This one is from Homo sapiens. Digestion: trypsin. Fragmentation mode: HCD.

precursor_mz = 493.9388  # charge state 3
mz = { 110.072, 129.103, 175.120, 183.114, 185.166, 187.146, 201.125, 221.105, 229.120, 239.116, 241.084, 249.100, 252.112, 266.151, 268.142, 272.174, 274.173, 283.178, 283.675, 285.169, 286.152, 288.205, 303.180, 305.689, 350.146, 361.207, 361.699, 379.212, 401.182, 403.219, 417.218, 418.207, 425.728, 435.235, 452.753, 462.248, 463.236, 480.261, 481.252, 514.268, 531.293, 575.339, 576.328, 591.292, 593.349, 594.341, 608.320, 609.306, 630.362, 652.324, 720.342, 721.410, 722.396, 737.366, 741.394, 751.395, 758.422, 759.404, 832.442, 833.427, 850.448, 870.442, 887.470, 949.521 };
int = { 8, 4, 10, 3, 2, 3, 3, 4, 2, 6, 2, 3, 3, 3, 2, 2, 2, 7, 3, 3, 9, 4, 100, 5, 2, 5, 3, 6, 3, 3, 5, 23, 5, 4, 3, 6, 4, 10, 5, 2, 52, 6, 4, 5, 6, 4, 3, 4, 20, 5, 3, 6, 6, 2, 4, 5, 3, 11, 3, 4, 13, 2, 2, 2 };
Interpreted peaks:
mz,ion
175.120,y1
303.180,y2
418.207,y3
531.293,y4
266.151,y4++
630.362,y5
759.404,y6
887.470,y7
379.212,b3
480.261,b4
593.349,b5
721.410,b6
361.207,b6++
850.448,b7
425.728,b7++
949.521,b8
285.169,y2-H2O
286.152,y2-NH3
401.182,y3-NH3
514.268,y4-NH3
741.394,y6-H2O
870.442,y7-NH3
435.235,y7-H2O++
462.248,b4-H2O
463.236,b4-NH3
575.339,b5-H2O
832.442,b7-H2O
833.427,b7-NH3
417.218,b7-NH3++
201.125,Q(+0.98)V-CO internal
221.105,HT-H2O internal
229.120,Q(+0.98)V internal
239.116,HT internal
110.072,imm H
Leading candidate: LQHTLQQ(+0.98)VLDQR, probability 75%; alternatively LQHTLQ(+0.98)QVLDQR, probability 25%
Localization is not certain.
Source protein: DNA fragmentation factor subunit alpha (DFFA, O00273) | Residues: 171-182 | Precursor neutral mass: 1478.795 Da